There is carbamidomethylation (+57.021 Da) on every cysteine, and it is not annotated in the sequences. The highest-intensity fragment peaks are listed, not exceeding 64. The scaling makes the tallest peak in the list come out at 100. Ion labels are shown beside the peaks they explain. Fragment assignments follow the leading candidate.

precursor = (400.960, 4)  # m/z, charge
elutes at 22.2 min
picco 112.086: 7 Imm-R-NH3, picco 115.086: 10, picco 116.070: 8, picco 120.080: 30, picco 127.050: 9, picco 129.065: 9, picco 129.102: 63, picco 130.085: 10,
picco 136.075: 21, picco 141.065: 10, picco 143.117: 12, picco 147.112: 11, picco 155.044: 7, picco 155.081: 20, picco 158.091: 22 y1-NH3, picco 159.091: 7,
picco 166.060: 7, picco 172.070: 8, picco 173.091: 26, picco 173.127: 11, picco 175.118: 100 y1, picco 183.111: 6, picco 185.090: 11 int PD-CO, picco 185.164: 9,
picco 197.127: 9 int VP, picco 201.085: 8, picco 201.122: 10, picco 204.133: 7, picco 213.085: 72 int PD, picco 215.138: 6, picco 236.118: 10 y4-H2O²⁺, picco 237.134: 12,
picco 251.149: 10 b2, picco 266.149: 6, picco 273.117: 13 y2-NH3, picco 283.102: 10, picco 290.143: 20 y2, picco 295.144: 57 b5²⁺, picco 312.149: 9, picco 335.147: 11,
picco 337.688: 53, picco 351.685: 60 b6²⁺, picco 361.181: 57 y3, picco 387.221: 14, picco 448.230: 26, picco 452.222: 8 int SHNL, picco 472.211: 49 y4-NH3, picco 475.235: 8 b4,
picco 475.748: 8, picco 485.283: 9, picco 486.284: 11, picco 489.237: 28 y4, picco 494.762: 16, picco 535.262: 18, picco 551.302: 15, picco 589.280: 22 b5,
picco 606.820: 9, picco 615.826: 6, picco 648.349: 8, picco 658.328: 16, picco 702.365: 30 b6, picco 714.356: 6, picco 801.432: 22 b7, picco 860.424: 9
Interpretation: LHSHNLVPDVQADR
Assignment confidence: firm
Lower-ranked matches: none
PTMs: none
Elemental formula: C68H109N23O22
Cleavages seen: 9 of 13
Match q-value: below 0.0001
Protein: dolichyl-diphosphooligosaccharide--protein glycotransferase (PHATRDRAFT_55197, B7GE38)
Protein's organism: Phaeodactylum tricornutum
Order not fixed by the main ion series: L1-H2, S3-H4, P8-V10

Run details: Origin (species): Phaeodactylum tricornutum. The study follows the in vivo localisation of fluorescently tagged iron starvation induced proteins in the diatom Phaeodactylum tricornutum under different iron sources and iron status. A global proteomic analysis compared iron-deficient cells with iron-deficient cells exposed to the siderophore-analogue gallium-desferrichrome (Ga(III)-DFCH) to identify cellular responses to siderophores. Proteins were digested with trypsin. The instrument in this experiment was Q Exactive Plus.